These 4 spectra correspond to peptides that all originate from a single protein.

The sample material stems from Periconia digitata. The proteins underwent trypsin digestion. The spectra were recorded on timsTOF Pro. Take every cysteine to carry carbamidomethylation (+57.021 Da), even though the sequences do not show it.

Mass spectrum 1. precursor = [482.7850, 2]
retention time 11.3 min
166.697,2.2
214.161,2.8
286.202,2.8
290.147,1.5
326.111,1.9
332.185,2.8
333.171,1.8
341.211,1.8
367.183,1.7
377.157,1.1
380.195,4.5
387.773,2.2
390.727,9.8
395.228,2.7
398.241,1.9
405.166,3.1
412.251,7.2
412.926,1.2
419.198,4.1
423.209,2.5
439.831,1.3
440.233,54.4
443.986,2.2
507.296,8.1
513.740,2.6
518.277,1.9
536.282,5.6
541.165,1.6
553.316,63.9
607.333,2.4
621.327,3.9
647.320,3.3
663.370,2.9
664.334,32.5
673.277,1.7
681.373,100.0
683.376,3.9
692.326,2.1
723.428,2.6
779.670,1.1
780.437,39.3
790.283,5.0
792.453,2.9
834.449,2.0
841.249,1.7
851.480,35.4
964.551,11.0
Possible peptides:
#1 LAVQIGHAR	0.99
Ion assignments:
* 390.727 = y7++
* 395.228 = b4-NH3
* 412.251 = b4
* 423.209 = y4-NH3
* 440.233 = y4
* 536.282 = y5-NH3
* 553.316 = y5
* 681.373 = y6
* 780.437 = y7
* 834.449 = y8-NH3
* 851.480 = y8

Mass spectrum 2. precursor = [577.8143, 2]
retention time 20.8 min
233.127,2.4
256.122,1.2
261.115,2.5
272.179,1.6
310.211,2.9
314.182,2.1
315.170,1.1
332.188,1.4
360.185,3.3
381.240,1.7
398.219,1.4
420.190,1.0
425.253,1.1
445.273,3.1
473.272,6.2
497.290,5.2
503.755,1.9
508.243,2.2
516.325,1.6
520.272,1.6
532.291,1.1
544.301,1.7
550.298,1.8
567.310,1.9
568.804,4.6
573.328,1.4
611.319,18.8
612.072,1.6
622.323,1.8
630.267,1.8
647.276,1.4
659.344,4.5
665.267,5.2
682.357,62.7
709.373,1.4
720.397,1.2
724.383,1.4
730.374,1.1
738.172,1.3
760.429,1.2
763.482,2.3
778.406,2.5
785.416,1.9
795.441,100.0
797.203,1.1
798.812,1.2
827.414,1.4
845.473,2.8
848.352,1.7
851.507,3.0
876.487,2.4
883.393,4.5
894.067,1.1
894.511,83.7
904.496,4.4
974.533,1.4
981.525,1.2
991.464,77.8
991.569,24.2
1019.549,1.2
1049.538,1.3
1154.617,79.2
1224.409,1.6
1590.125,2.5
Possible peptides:
#1 YPVLADAHLR	0.99
Ion assignments:
* 233.127 = a2
* 310.211 = internal PVL
* 332.188 = a3
* 360.185 = b3
* 398.219 = y7++
* 425.253 = y3
* 473.272 = b4
* 544.301 = b5
* 567.310 = internal PVLADA
* 568.804 = precursor-H2O++
* 611.319 = y5
* 659.344 = b6
* 682.357 = y6
* 730.374 = b7
* 778.406 = y7-NH3
* 795.441 = y7
* 876.487 = y8-H2O
* 894.511 = y8
* 974.533 = y9-NH3
* 991.569 = y9
* 1154.617 = precursor

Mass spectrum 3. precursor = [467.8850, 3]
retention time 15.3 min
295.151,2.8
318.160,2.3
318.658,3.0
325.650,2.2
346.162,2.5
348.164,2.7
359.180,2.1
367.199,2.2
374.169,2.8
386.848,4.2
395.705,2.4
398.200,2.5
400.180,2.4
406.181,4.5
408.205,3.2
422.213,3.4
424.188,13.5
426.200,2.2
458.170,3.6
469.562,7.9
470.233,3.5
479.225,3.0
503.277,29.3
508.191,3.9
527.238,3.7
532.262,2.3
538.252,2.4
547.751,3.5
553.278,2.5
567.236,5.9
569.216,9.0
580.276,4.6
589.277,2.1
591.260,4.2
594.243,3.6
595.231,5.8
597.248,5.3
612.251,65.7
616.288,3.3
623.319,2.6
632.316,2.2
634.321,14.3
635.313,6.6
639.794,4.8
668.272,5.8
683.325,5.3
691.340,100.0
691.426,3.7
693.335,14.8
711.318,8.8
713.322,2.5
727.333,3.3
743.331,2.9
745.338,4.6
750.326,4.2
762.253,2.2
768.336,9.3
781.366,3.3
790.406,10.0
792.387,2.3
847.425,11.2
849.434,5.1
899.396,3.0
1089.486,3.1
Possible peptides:
#1 AHSQMGVGMLQDK	0.99
Ion assignments:
* 395.705 = y7++
* 406.181 = b4-H2O
* 424.188 = b4
* 503.277 = y4
* 594.243 = b6-H2O
* 595.231 = b6-NH3
* 612.251 = b6
* 634.321 = y5
* 683.325 = a7
* 691.340 = y6
* 711.318 = b7
* 750.326 = b8-H2O
* 768.336 = b8
* 790.406 = y7
* 847.425 = y8
* 1089.486 = y10-NH3

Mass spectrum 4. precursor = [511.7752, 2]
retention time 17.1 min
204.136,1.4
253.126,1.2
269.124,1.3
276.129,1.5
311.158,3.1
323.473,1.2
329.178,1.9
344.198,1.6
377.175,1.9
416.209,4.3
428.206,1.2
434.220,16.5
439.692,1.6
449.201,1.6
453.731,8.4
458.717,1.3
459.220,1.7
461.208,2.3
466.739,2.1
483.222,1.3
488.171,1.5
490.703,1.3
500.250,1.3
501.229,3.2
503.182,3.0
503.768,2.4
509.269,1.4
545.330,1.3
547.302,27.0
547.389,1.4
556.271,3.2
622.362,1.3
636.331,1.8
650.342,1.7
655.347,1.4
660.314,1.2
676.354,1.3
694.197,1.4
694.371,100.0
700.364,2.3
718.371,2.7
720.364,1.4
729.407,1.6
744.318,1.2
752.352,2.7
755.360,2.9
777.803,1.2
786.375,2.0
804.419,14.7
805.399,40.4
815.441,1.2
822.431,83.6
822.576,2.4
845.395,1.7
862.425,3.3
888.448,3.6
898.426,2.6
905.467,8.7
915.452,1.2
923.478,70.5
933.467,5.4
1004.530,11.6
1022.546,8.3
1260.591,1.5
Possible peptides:
#1 VTQFLETGK	0.99
Ion assignments:
* 204.136 = y2
* 329.178 = b3
* 416.209 = y4-H2O
* 434.220 = y4
* 453.731 = y8-NH3++
* 459.220 = b4-NH3
* 547.302 = y5
* 676.354 = y6-H2O
* 694.371 = y6
* 700.364 = b6-H2O
* 718.371 = b6
* 804.419 = y7-H2O
* 805.399 = y7-NH3
* 822.431 = y7
* 905.467 = y8-H2O
* 923.478 = y8
* 1022.546 = precursor

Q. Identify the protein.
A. MICOS complex subunit (PDIGIT_LOCUS11979, A0A9W4ULH5).

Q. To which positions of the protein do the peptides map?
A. LAVQIGHAR (84-92), YPVLADAHLR (197-206), VTQFLETGK (211-219), AHSQMGVGMLQDK (220-232).

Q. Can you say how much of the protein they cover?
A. 41 of 248 residues; coverage 17%.